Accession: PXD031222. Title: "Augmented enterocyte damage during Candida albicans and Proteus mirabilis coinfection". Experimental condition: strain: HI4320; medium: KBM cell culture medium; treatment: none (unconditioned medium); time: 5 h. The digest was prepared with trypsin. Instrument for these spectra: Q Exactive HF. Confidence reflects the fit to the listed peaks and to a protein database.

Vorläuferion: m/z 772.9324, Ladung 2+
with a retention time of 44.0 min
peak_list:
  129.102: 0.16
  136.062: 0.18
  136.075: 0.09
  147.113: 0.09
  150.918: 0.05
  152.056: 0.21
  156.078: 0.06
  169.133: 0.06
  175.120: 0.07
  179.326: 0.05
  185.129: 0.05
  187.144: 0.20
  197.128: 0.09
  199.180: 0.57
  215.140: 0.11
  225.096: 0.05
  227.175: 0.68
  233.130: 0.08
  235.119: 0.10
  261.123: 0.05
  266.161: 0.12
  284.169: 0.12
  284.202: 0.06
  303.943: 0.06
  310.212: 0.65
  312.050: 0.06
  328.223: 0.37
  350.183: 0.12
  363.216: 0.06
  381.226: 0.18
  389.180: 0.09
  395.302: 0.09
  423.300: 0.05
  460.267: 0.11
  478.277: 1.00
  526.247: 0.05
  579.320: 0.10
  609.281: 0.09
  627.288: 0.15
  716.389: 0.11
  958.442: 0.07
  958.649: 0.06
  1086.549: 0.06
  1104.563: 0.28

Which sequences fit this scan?
1. ILTLPYQHTPPHK [very strong]

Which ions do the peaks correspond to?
{"478.277": "y4", "227.175": "b2", "310.212": "b3-H2O", "199.180": "a2", "328.223": "b3", "1104.563": "y9", "187.144": "int LT-CO", "381.226": "y3", "129.102": "y1-H2O", "627.288": "int PYQHT", "350.183": "y6-NH3++", "266.161": "y2-H2O", "284.169": "y2", "716.389": "y6", "215.140": "int LT", "460.267": "y4-H2O", "579.320": "y5", "235.119": "int PH", "389.180": "int PYQ", "197.128": "int LT-H2O", "147.113": "y1", "136.075": "Imm-Y", "233.130": "int PY-CO", "1086.549": "y9-H2O", "363.216": "y3-H2O", "423.300": "b4-H2O", "261.123": "int PY"}